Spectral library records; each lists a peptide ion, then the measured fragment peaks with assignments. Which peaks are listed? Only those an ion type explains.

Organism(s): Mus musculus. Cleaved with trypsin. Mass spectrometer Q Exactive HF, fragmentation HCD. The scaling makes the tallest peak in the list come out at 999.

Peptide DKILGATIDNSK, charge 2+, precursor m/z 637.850
129.102 999 y1-18
147.113 118 y1
226.118 635 b2-18
244.129 399 b2
329.218 108 a3
331.161 72 y3-17
339.202 354 b3-18
348.187 124 y3
357.212 409 b3
442.301 74 a4
463.215 184 y4
470.296 180 b4
576.295 80 y5
748.383 116 y7
805.402 733 y8
900.480 93 y9-18
901.463 95 y9-17
918.485 685 y9
1031.564 257 y10
Reliability: 99%